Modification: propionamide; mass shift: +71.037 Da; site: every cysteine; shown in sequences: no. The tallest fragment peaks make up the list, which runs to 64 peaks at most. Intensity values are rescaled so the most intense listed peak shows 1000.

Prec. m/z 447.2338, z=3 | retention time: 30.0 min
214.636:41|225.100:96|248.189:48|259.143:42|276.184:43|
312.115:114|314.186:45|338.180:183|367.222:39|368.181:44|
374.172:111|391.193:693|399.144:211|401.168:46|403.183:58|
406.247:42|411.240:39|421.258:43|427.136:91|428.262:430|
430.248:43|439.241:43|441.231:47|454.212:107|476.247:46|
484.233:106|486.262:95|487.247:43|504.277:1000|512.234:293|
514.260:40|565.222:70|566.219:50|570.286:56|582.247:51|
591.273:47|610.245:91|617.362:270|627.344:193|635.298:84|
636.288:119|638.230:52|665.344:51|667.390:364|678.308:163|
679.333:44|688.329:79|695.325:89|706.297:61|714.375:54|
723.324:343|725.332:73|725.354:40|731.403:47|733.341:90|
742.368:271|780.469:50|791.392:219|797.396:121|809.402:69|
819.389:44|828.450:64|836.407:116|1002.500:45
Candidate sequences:
  ISHCPNILTDR 0.99
Precursor mass error: +6.1 ppm | Protein: F-box only protein 41 (FBXO41, Q8TF61) | Position in protein: 664-674 | Species: Homo sapiens
Peaks accounted for: 391.19 = y3+, 504.28 = y4+, 617.36 = y5+, 731.40 = y6+, 828.45 = y7+, 1002.50 = y8+, 570.29 = y9++, 338.18 = b3+, 512.23 = b4+, 723.32 = b6+, 836.41 = b7+, 374.17 = y3-NH3+, 486.26 = y4-H2O+, 487.25 = y4-NH3+, 714.38 = y6-NH3+, 591.27 = b5-H2O+, 706.30 = b6-NH3+, 819.39 = b7-NH3+, 484.23 = a4+, 695.33 = a6+, 441.23 = parent-H2O+++, 225.10 = internal SH, 312.12 = internal HC, 399.14 = internal SHC

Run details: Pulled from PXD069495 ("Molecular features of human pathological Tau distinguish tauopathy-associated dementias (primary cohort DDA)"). Sampled organism(s): Homo sapiens. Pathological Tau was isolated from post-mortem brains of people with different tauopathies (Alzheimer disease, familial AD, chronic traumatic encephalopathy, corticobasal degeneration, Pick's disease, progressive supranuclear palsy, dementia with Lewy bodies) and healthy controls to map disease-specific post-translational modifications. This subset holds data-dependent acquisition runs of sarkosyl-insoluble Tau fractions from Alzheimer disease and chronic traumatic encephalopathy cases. Sample details: material: cerebral cortex; clinical group: chronic traumatic encephalopathy; extract: sarkosyl-insoluble fraction. Proteins were subjected to digestion with trypsin. MS used: timsTOF Pro.